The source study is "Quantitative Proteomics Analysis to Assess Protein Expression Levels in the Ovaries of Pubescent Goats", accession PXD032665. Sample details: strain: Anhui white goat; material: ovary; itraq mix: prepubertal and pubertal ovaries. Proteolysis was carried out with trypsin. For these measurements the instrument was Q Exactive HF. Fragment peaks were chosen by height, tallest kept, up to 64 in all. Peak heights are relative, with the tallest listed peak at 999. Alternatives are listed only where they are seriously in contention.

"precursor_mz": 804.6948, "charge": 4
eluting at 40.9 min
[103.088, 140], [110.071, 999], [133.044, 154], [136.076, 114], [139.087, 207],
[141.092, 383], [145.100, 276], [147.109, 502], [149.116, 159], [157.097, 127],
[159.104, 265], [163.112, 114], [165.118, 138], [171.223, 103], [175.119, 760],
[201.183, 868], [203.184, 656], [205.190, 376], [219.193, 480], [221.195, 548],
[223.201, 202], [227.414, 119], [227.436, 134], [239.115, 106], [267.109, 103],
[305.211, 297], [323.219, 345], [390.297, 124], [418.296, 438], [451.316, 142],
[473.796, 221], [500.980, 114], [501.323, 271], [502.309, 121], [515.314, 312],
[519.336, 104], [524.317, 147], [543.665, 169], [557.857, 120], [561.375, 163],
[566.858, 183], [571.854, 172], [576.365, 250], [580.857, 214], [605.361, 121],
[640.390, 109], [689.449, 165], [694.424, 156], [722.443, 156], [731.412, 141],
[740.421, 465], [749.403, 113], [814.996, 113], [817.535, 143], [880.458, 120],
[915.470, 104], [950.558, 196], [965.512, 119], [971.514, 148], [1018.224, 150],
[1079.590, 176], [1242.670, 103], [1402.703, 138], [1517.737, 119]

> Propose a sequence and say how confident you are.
{"[iTRAQ8plex]-LTGIK[iTRAQ8plex]HELQANC[Carbamidomethyl]YEEVK[iTRAQ8plex]DR": 0.99}

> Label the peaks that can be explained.
175.119 (y1+), 722.443 (y3+), 950.558 (y5+), 1079.590 (y6+), 1242.670 (y7+), 1402.703 (y8+), 418.296 (b1+), 519.336 (b2+), 576.365 (b3+), 689.449 (b4+), 561.375 (b5++), 694.424 (b7++), 500.980 (b8+++), 814.996 (b9++), 543.665 (b9+++), 605.361 (b11+++), 390.297 (a1+), 110.071 (imm. H), 133.044 (imm. C(cam)), 136.076 (imm. Y), 305.211 (cleaved tag)

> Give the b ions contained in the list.
b1, b2, b3, b4, b5, b7, b8, b9 and b11.

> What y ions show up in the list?
y1, y3, y5, y6, y7 and y8.

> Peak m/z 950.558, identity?
m/z 950.558 is y5+: the last 5 residues (EVKDR), charge 1+.